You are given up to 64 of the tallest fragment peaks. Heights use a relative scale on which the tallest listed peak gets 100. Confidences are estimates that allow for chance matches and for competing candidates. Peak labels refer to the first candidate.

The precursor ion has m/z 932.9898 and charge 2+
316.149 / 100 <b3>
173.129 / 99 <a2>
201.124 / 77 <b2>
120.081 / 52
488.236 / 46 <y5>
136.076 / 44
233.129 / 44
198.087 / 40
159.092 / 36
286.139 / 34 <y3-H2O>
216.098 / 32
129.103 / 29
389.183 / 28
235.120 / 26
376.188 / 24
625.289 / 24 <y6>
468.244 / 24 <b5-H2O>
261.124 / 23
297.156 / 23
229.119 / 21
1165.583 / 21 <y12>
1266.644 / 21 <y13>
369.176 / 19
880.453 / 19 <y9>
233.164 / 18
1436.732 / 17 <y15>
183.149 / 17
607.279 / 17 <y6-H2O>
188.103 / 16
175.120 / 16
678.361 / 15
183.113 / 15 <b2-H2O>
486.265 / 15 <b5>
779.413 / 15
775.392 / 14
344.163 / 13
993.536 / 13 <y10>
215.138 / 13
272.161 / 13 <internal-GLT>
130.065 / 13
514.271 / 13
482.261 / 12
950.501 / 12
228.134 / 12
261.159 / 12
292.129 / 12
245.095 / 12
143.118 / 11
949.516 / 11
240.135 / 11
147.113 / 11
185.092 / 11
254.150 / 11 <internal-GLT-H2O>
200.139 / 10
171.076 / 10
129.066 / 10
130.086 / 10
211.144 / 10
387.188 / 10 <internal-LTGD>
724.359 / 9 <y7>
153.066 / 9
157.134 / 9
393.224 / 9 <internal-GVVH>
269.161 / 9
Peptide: TVDLGLTGDLGVVHPSLGD (prob. 0.99)
Molecular formula: C81H133N21O29 | Calculated monoisotopic mass: 1863.9578 Da | Precursor error: +3.9 ppm | Backbone bonds with an ion: 11 of 18 | Source protein: Complex I assembly factor ACAD9, mitochondrial (Acad9, Q8JZN5) | Residues: 482-500 | Organism: Mus musculus | Neutral mass: 1863.965 Da | Specificity: one end was not made by the enzyme | Residues the ladder does not order: T1-V2, G8-D9, G11-V12, P15-D19

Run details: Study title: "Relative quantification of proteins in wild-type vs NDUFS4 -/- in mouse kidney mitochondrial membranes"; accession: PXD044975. Origin (species): Mus musculus. The proteins were cleaved with trypsin. Fragmentation was carried out by HCD, with Q Exactive HF as the instrument.